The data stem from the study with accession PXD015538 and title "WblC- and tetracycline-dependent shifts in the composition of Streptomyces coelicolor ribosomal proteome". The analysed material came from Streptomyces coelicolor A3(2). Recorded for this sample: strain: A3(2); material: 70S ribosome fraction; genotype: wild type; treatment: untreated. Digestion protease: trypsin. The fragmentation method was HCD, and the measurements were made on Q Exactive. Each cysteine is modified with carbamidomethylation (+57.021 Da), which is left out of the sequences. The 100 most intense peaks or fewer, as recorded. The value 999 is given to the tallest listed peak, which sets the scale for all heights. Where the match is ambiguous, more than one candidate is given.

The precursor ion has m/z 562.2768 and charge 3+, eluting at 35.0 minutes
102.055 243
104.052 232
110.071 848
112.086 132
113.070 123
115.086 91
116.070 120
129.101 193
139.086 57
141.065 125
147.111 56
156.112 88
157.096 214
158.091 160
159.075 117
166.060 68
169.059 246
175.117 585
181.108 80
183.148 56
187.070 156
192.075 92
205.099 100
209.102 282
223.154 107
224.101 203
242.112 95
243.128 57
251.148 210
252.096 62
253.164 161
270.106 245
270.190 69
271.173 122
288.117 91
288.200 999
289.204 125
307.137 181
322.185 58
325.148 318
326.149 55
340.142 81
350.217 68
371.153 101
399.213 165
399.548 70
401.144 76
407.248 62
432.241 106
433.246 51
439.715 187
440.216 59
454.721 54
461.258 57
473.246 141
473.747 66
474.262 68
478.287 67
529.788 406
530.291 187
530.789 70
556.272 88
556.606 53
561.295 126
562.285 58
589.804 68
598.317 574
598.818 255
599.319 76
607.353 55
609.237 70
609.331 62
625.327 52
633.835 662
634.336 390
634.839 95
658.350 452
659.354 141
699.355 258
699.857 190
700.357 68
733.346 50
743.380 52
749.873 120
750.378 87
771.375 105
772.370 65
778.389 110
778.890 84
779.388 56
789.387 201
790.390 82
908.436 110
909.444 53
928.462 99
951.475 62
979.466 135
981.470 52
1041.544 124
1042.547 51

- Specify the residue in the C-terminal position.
  Arginine, i.e. R.

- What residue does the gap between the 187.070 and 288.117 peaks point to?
  Observed difference: 101.047. Matching residue: threonine (T). Residue mass: 101.048.

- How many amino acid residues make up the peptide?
  Its length is 15 residues.

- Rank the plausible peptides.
  - EGTMAHLRMPSGEIR (prob. 99%)

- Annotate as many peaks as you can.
  175.117 y1; 288.200 y2; 474.262 y4; 658.350 y6; 789.387 y7; 473.246 y8^2; 529.788 y9^2; 598.317 y10^2; 633.835 y11^2; 699.355 y12^2; 749.873 y13^2; 778.389 y14^2; 187.070 b2; 288.117 b3; 158.091 y1-NH3; 270.190 y2-H2O; 271.173 y2-NH3; 771.375 y7-H2O; 928.462 y8-NH3; 1041.544 y9-NH3; 589.804 y10-NH3^2; 625.327 y11-NH3^2; 169.059 b2-H2O; 270.106 b3-H2O; 401.144 b4-H2O; 609.237 b6-H2O; 439.715 b8-H2O^2; 102.055 a1; 159.075 a2; 556.272 precursor-H2O^3; 181.108 int AH-CO; 209.102 int AH; 223.154 int HL-CO; 224.101 int PSG-H2O; 242.112 int PSG; 251.148 int HL; 322.185 int AHL; 340.142 int MAH; 371.153 int PSGE; 407.248 int HLR; 478.287 int AHLR; 104.052 imm M; 110.071 imm H; 112.086 imm R-NH3; 289.204 y2 iso1; 440.216 b8-H2O^2 iso1; 473.747 y8^2 iso1; 530.291 y9^2 iso1; 530.789 y9^2 iso2; 556.606 precursor-H2O^3 iso1; 598.818 y10^2 iso1; 599.319 y10^2 iso2; 634.336 y11^2 iso1; 634.839 y11^2 iso2; 659.354 y6 iso1; 699.857 y12^2 iso1; 700.357 y12^2 iso2; 750.378 y13^2 iso1; 778.890 y14^2 iso1; 779.388 y14^2 iso2; 790.390 y7 iso1; 1042.547 y9-NH3 iso1

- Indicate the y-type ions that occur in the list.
  y1, y2, y4, y6, y7, y8, y9, y10, y11, y12, y13 and y14.